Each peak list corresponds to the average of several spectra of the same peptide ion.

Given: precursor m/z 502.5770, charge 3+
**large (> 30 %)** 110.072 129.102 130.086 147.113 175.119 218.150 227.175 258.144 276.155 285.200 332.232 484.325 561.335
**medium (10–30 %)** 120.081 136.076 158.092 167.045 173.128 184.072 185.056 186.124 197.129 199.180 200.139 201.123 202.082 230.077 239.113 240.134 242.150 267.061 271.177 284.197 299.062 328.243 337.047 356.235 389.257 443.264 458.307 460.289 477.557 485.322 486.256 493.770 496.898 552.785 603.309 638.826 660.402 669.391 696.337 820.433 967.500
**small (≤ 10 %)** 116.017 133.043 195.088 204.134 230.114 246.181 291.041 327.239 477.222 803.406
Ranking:
#1 NDATHFC[Carbamidomethyl]VTQGKK [near certain]
PTMs: carbamidomethylation on C7; Elemental formula: C63H100N20O21S; Calculated mass: 1504.7093 Da; Backbone bonds with an ion: 11 of 12; From protein: Uncharacterized protein YegR (yegR, P76406); Position in protein: 68-80; Organism: Escherichia coli; Order not fixed by the main ion series: G11-K12
Fragment matches:
m/z 129.102: y1-H2O
m/z 147.113: y1
m/z 110.072: imm. H
m/z 561.335: y5
m/z 130.086: y1-NH3
m/z 332.232: y3
m/z 230.077: b2
m/z 967.500: y8
m/z 552.785: y9²⁺
m/z 120.081: imm. F
m/z 202.082: a2
m/z 820.433: y7
m/z 603.309: y10²⁺
m/z 460.289: y4
m/z 660.402: y6
m/z 638.826: y11²⁺
m/z 496.898: p-NH3³⁺
m/z 443.264: y4-NH3
m/z 696.337: y12²⁺
m/z 133.043: imm. C(cam)
m/z 803.406: y7-NH3

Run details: Organism(s): Escherichia coli. Method used for fragmentation: HCD.